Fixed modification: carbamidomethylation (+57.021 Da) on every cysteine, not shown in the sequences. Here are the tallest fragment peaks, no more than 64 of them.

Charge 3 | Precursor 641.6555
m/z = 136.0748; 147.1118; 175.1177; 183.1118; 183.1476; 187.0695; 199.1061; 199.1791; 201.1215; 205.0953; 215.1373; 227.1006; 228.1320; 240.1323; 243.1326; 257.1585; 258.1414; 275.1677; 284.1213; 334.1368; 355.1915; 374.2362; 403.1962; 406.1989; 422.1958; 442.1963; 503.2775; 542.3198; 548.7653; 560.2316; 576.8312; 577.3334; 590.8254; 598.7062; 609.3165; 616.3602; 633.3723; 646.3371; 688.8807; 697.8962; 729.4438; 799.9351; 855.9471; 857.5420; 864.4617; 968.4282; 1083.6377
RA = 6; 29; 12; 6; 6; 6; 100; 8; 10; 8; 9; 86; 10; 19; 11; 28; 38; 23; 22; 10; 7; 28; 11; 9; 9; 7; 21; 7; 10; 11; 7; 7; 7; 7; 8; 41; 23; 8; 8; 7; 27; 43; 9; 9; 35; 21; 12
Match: PEGFEIS(+79.97)PEKIIEVQK (confidence 0.99)
Mods: phosphorylation on S7 | Molecular formula: C84H136N19O30P | Intensity explained: 82% | Peptide ends: one end was not made by the enzyme
Assignments: y1 (147.1118), y2 (275.1677), y3 (374.2362), y4 (503.2775), y5 (616.3602), y6 (729.4438), y7 (857.5420), y9 (1083.6377), y9²⁺ (542.3198), b2 (227.1006), b3 (284.1213), b5 (560.2316), y2-H2O (257.1585), y2-NH3 (258.1414), y10-H3PO4²⁺ (576.8312), y11-H3PO4²⁺ (633.3723), y12-H3PO4²⁺ (697.8962), y14-H3PO4²⁺ (799.9351), y15-H3PO4²⁺ (864.4617), b9-H3PO4 (968.4282), b10-H3PO4²⁺ (548.7653), a2 (199.1061), internal-EG (187.0695), internal-GF (205.0953), internal-EI-CO (215.1373), internal-VQ (228.1320), internal-EI (243.1326), internal-EGF (334.1368), internal-PEK (355.1915), y10-H3PO4²⁺+i (577.3334)

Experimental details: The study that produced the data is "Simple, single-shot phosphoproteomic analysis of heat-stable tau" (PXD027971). The study covers Macaca mulatta and Rattus norvegicus. The sample: material: dorsolateral prefrontal cortex; time: 19.5 years of age; age group: aged, low tau phosphorylation; extract: heat-stable fraction, TiO2 phosphopeptide enrichment. The peptides result from digestion with trypsin. MS used: Q Exactive.